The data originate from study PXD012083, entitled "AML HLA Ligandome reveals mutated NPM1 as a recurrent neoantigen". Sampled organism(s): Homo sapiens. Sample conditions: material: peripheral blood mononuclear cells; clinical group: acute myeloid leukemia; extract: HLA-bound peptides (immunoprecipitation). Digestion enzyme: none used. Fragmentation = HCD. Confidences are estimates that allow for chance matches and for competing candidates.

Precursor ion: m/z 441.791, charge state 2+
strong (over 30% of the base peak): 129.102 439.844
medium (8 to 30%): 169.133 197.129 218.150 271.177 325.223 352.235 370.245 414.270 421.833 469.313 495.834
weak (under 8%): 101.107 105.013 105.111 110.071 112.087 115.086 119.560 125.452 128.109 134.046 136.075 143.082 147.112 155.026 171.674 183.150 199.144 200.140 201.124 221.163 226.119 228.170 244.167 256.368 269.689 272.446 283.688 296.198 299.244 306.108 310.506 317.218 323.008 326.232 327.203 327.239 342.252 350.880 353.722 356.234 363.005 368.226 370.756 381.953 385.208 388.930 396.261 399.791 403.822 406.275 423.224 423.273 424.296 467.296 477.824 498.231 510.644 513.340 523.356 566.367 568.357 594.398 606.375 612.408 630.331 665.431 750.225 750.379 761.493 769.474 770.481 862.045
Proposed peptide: AAKVVPVKA, probability 99%
PTMs: none
Elemental formula: C41H75N11O10
Monoisotopic mass: 881.5698 Da
Matched intensity: 34%
Bond coverage: 7 of 8
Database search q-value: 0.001
Precursor neutral mass: 881.567 Da
Order taken from the database: K8-A9
Fragment ions: 101.11 is K immonium; 115.09 is a2; 143.08 is b2; 200.14 is y2-H2O; 201.12 is y2-NH3; 218.15 is y2; 271.18 is b3; 283.69 is b6++; 296.20 is VVP internal; 317.22 is y3; 325.22 is PVK internal; 327.24 is KVV internal; 342.25 is a4; 352.24 is b4-H2O; 370.25 is b4; 370.76 is y7++; 396.26 is y4-H2O; 406.28 is y8++; 414.27 is y4; 469.31 is b5; 513.34 is y5; 566.37 is b6; 612.41 is y6; 665.43 is b7